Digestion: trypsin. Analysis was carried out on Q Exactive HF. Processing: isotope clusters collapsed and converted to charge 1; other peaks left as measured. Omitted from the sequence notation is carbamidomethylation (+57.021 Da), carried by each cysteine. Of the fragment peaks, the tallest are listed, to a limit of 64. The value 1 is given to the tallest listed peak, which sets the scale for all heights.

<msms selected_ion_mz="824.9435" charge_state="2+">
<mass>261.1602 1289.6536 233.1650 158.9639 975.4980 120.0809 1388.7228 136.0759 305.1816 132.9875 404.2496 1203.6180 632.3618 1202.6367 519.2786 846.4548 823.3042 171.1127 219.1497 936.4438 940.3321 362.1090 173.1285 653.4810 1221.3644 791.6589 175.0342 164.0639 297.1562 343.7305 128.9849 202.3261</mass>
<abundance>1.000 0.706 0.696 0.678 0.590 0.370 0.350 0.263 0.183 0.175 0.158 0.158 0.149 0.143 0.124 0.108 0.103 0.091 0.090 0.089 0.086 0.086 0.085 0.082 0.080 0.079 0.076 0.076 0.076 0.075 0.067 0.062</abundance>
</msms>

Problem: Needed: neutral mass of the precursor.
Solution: The neutral mass is 1647.872 Da, from (m/z − 1.00728) × 2.

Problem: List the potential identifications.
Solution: IFVSNIEDVIDVGTK - 99%

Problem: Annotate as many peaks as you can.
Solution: [(120.08, "Imm-F"), (233.17, "a(2)"), (261.16, "b(2)"), (305.18, "y(3)"), (404.25, "y(4)"), (519.28, "y(5)"), (632.36, "y(6)"), (846.45, "y(8)"), (975.50, "y(9)"), (1202.64, "y(11)"), (1289.65, "y(12)"), (1388.72, "y(13)")]

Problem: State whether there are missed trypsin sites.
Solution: The peptide contains none.

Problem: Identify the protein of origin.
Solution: Nitrogen regulatory protein P-II (NVIE_014550, A0A060HQ70), residues 93 to 107.

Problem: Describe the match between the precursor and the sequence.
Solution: theoretical_mz=824.9433; error=+0.3 ppm.

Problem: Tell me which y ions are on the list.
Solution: y3, y4, y5, y6, y8, y9, y11, y12 and y13.